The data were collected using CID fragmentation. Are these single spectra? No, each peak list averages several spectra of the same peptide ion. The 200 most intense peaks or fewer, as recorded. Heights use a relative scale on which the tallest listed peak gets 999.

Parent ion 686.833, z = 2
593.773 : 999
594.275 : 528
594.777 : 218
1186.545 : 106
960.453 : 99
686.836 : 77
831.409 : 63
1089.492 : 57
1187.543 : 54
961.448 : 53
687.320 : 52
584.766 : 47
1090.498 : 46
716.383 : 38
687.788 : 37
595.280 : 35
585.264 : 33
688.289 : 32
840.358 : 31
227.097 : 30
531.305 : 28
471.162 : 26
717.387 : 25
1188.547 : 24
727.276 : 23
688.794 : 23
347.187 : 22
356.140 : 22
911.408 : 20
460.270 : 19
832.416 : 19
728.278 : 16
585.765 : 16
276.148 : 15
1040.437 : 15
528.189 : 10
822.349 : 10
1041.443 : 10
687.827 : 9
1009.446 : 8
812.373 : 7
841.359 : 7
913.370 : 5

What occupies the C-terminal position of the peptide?
Lysine, symbol K.

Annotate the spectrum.
276.148 = y2+ | 347.187 = y3+ | 460.270 = y4+ | 531.305 = y5+ | 716.383 = y7+ | 831.409 = y8+ | 960.453 = y9+ | 1089.492 = y10+ | 1186.545 = y11+ | 593.773 = y11++ | 913.370 = b9+ | 584.766 = y11-H2O++ | 227.097 = int(PE) | 356.140 = int(PEE) | 471.162 = int(PEED) | 528.189 = int(PEEDG) | 585.264 = y11-H2O++ 13C | 585.765 = y11-H2O++ 13C2 | 594.275 = y11++ 13C | 594.777 = y11++ 13C2 | 595.280 = y11++ 13C3 | 717.387 = y7+ 13C | 832.416 = y8+ 13C | 961.448 = y9+ 13C | 1090.498 = y10+ 13C | 1187.543 = y11+ 13C | 1188.547 = y11+ 13C2

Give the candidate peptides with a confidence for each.
SVPEEDGQALAEK
Certainty: secure, 99%
Alternatives: none close

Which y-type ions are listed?
y2, y3, y4, y5, y7, y8, y9, y10 and y11.

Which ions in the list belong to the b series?
b9.